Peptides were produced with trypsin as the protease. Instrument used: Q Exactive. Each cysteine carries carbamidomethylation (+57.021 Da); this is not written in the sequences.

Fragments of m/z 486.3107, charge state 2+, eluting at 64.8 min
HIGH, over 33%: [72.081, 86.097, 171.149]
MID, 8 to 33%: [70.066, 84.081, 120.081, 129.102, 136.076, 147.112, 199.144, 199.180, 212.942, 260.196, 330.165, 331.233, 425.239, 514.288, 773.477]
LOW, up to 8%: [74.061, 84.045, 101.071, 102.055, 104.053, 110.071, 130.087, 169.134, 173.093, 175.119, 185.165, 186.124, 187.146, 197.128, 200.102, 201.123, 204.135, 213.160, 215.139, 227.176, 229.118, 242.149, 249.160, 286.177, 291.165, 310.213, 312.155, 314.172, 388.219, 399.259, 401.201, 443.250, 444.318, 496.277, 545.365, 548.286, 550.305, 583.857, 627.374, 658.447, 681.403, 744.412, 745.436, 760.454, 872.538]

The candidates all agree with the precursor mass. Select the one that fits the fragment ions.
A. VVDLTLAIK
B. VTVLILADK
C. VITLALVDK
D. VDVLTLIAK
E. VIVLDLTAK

Option A, VVDLTLAIK. Matched b and y fragment ions: 10 for A, 3 for B, 3 for C, 7 for D and 3 for E.

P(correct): 0.99
Assignments:
ion	m/z
Imm-V	72.081
Imm-T	74.061
Imm-K-NH3	84.081
Imm-L/I	86.097
y1-H2O	129.102
y1-NH3	130.087
y1	147.112
a2	171.149
internal LT-H2O	197.128
b2	199.144
internal DL-CO	201.123
internal LT	215.139
internal DL	229.118
y2	260.196
a3	286.177
internal DLT-H2O	312.155
b3	314.172
internal DLT	330.165
y3	331.233
internal LTLA	399.259
internal DLTL	443.250
y4	444.318
y5	545.365
y6	658.447
y7	773.477
y8	872.538